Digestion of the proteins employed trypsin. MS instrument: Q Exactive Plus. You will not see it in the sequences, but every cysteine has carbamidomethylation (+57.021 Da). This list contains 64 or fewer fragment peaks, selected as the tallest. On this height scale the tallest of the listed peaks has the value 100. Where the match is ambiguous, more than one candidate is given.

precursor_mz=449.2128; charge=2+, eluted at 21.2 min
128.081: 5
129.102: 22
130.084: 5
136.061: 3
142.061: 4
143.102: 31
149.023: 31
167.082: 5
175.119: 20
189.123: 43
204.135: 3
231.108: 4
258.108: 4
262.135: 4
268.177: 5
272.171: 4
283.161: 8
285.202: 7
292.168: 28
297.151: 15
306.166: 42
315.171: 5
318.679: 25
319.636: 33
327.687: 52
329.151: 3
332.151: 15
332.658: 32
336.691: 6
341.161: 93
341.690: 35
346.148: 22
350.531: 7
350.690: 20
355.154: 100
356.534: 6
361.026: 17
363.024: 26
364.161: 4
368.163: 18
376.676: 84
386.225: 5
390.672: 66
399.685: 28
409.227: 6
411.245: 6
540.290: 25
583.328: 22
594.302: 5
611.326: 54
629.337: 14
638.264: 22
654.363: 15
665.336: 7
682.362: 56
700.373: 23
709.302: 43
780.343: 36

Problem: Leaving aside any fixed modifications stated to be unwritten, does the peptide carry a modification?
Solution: Yes, it is modified: phosphorylation on S3.

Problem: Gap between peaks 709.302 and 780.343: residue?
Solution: The observed gap, 71.041, agrees with the residue mass of alanine (A), 71.037.

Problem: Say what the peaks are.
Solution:
ion	m/z
y2 +AV	189.123
b2 +KR	285.202
b5 +S[Phospho]GE	638.264
b5++	319.636
b6 +A	709.302
b6++	355.154
b7 +A	780.343
b7++	390.672
b2-NH3	268.177
b4-H3PO4	411.245
b5-H3PO4	540.290
b6-H3PO4	611.326
b6-H3PO4++	306.166
b6-H2O++	346.148
b7-H3PO4	682.362
GEA internal	258.108

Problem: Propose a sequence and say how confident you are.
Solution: KRS[Phospho]GEAAV, secure, 99%

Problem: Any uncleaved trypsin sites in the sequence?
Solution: Missed sites: 2, after K1 and R2.

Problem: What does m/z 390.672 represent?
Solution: What appears at m/z 390.672 is b7++, namely the first 7 residues (KRSGEAA), charge 2+.